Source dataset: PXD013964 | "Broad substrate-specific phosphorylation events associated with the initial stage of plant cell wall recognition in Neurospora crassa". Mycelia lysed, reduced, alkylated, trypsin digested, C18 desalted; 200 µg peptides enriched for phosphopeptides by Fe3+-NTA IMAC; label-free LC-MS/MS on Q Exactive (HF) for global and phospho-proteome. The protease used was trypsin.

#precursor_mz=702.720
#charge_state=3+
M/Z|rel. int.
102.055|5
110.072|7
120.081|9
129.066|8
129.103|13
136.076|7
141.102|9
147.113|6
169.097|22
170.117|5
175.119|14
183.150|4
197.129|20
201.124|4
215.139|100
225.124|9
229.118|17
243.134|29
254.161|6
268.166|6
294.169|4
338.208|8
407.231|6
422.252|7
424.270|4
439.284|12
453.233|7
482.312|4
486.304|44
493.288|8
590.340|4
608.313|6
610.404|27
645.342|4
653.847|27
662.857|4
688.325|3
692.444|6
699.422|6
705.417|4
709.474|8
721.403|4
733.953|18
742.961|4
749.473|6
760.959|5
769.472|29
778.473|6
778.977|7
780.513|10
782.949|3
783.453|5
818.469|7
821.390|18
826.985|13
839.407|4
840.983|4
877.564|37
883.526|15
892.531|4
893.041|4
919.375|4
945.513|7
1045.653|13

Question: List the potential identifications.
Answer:
1. EILDAPVRS(ph)PAPAVPRPIK (firm, 99%)

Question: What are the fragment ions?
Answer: a1 102.055; y1-H2O 129.103; int. AP-CO 141.102; y1 147.113; int. AP 169.097; int. PV 197.129; int. LD-CO 201.124; a2 215.139; b2-H2O 225.124; int. LD 229.118; b2 243.134; int. PR 254.161; int. APV 268.166; b3-H2O 338.208; int. APVR 424.270; y8^2+ 439.284; b4-H2O 453.233; y5 610.404; y6-NH3 692.444; y6 709.474; y14-H3PO4^2+ 733.953; y15-H3PO4^2+ 769.472; y7 780.513; y14^2+ 782.949; y14^2+ iso1 783.453; y16-H3PO4^2+ 826.985; y8 877.564; y17-H3PO4^2+ 883.526; y10 1045.653

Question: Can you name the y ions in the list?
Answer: y1, y5, y6, y7, y8, y10 and y14.

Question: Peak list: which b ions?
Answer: b2.